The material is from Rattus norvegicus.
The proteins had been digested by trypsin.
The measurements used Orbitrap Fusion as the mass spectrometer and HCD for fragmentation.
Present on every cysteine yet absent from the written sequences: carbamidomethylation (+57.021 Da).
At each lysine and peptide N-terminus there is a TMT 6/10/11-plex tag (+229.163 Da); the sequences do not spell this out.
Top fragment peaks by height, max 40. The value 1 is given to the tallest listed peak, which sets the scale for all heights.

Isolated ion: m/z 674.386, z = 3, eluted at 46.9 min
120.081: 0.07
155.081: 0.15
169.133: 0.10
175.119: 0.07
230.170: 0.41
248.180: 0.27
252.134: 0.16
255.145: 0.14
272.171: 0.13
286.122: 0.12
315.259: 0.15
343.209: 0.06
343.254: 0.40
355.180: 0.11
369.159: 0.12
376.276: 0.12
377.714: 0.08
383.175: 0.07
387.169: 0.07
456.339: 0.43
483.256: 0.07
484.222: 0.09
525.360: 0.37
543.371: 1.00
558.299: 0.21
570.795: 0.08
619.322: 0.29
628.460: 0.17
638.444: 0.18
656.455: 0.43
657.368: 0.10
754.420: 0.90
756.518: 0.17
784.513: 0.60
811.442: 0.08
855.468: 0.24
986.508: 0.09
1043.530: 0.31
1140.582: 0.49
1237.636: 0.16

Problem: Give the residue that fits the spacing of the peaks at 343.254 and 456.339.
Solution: Between the peaks lies a gap of 113.085, matching leucine or isoleucine (L/I), for which the residue mass is 113.084.

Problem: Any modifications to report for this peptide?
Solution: Negative.

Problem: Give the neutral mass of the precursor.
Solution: By the relation M = (m/z − 1.00728) × 3, M is 2020.136 Da.

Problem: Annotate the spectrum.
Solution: 175.119 [y1 +R], 272.171 [y2 +P], 343.209 [y3 +A], 558.299 [y5 +SQ], 657.368 [y6 +V], 754.420 [y7 +P], 377.714 [y7++], 855.468 [y8 +T], 986.508 [y9 +M], 1043.530 [y10 +G], 1140.582 [y11 +P], 570.795 [y11++], 1237.636 [y12 +P], 619.322 [y12++], 343.254 [b1 +L], 456.339 [b2 +L], 543.371 [b3 +S], 656.455 [b4 +L], 784.513 [b5 +Q], 255.145 [y2-NH3], 525.360 [b3-H2O], 638.444 [b4-H2O], 315.259 [a1], 628.460 [a4], 756.518 [a5], 155.081 [PG internal], 252.134 [PPG internal], 286.122 [PGM internal], 383.175 [PPGM internal], 387.169 [PGMT internal], 483.256 [PVSQA internal], 484.222 [PPGMT internal], 230.170 [tag ion]

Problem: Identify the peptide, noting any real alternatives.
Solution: LLSLQPPGMTPVSQAPR 99%

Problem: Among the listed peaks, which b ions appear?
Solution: b1, b2, b3, b4 and b5.